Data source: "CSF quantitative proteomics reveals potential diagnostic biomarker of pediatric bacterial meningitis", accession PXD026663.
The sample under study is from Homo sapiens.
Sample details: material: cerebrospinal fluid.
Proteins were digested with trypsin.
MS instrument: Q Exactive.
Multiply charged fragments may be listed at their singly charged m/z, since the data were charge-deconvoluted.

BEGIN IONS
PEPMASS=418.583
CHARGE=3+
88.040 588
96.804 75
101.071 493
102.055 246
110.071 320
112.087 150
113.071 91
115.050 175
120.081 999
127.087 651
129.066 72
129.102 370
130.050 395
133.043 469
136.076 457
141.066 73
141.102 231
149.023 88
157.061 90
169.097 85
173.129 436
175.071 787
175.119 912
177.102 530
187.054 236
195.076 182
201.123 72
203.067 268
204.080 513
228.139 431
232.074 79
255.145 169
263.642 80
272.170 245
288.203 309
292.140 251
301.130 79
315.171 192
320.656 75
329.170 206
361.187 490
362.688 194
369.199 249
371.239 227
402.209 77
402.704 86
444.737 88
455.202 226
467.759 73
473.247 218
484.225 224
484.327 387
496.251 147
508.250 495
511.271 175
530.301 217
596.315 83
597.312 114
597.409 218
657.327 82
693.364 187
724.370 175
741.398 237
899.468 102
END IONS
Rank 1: RGEK[+57.0215]ELLVPR (30%); alternatively RGEKE[+57.0215]LLVPR (20%); alternatively RGE[+57.0215]KELLVPR (20%)
Too few site-determining ions to place the modification firmly.
Observed mass: 1252.727 Da
Interpreted peaks for the leading candidate:
* 175.119 = y1
* 272.170 = y2
* 371.239 = y3
* 484.327 = y4
* 597.409 = y5
* 657.327 = b5
* 329.170 = b5^2
* 255.145 = y2-NH3
* 511.271 = b4-NH3
* 320.656 = b5-NH3^2
* 102.055 = immonium E
* 112.087 = immonium R-NH3